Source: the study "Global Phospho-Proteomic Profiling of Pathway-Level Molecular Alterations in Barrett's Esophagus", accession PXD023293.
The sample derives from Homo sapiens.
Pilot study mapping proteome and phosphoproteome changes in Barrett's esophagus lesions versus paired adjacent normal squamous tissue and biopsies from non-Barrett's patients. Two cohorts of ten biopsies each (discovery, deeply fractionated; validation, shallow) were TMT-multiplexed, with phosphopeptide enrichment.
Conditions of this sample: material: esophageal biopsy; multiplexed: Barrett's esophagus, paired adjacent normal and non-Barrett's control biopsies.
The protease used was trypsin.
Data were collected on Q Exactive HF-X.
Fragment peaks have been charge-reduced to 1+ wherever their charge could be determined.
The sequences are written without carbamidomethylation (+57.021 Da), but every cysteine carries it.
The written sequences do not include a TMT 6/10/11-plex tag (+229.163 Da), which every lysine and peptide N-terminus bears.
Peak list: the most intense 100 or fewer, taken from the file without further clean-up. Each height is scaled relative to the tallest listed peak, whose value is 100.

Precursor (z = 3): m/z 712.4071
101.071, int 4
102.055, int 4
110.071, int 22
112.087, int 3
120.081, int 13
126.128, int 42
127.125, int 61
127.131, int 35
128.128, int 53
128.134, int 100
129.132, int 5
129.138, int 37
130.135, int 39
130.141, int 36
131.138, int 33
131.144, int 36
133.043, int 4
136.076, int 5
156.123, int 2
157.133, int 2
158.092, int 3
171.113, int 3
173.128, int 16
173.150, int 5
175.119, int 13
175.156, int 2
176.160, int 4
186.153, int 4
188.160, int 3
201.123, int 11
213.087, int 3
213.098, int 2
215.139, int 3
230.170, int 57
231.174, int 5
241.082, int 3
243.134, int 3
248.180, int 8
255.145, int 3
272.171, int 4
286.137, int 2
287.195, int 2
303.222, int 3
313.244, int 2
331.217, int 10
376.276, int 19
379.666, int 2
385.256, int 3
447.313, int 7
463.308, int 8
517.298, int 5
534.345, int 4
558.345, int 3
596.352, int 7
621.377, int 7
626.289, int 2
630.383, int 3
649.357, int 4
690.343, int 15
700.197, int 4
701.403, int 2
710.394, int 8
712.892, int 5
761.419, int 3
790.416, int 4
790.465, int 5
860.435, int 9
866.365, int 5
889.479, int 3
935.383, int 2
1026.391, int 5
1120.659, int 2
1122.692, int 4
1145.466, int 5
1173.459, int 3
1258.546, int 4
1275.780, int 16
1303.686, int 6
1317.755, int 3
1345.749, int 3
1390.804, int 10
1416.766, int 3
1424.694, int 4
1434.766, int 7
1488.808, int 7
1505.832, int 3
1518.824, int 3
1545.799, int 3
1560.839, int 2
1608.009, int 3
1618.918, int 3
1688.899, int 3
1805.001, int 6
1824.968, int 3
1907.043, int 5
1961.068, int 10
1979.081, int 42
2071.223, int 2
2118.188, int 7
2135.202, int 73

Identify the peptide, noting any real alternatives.
TWLDDKQSQQAK (confidence 0.99)

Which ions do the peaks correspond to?
101.071 [imm Q], 126.128 [tag reporter], 127.125 [tag reporter], 127.131 [tag reporter], 128.128 [tag reporter], 128.134 [tag reporter], 129.132 [tag reporter], 129.138 [tag reporter], 130.135 [tag reporter], 130.141 [tag reporter], 131.138 [tag reporter], 131.144 [tag reporter], 230.170 [whole tag], 231.174 [whole tag iso1], 303.222 [a1], 331.217 [b1], 376.276 [y1], 447.313 [y2], 517.298 [b2], 558.345 [y3-NH3], 630.383 [b3], 790.465 [y5], 860.435 [b5], 1275.780 [y7], 1317.755 [a7], 1345.749 [b7], 1390.804 [y8], 1488.808 [y9-NH3], 1505.832 [y9], 1560.839 [b9], 1618.918 [y10], 1688.899 [b10], 1805.001 [y11], 2135.202 [precursor]

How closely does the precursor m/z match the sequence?
The theoretical value, m/z 712.4070, yields a relative error of +0.2 ppm.

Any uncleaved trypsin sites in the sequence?
The count is 1, after K6.